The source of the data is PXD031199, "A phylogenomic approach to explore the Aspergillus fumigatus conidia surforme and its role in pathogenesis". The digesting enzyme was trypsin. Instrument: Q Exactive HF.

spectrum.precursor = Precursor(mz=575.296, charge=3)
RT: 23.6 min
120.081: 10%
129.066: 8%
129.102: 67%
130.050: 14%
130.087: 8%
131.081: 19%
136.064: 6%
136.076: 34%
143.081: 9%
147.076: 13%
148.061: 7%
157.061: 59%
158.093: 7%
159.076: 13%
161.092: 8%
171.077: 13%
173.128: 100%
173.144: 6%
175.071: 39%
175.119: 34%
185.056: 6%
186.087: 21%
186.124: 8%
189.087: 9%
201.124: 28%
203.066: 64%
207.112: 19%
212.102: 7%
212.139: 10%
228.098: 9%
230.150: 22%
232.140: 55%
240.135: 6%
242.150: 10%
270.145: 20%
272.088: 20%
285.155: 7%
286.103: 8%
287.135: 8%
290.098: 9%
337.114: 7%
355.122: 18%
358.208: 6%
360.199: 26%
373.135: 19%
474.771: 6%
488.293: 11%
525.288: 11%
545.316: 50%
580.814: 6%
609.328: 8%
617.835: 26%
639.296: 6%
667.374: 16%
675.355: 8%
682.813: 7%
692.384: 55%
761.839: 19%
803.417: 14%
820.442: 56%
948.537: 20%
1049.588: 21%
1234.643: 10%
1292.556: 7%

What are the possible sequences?
* SDSTVGQTKQFGKGQR (0.99)

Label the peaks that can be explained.
* 120.081 = imm. F
* 158.093 = y1-NH3+
* 161.092 = internal ST-CO
* 171.077 = internal ST-H2O
* 173.128 = internal TV-CO
* 175.071 = a2+
* 175.119 = y1+
* 185.056 = b2-H2O+
* 186.087 = internal GQ
* 186.124 = internal GK
* 189.087 = internal ST
* 201.124 = internal TV
* 203.066 = b2+
* 212.139 = internal TK-H2O
* 230.150 = internal TK
* 272.088 = b3-H2O+
* 285.155 = internal VGQ
* 287.135 = internal GQT
* 290.098 = b3+
* 358.208 = internal QTK
* 360.199 = y3+
* 373.135 = b4-H2O+
* 474.771 = y8++
* 488.293 = y4+
* 545.316 = y5+
* 580.814 = y10-NH3++
* 609.328 = y11-NH3++
* 617.835 = y11++
* 667.374 = y12++
* 675.355 = y6-NH3+
* 692.384 = y6+
* 803.417 = y7-NH3+
* 820.442 = y7+
* 948.537 = y8+
* 1049.588 = y9+

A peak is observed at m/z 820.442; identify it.
That's y7+ at m/z 820.442, in other words the last 7 residues (QFGKGQR), charge 1+.

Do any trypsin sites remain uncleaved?
Missed sites: 2, after K9 and K13.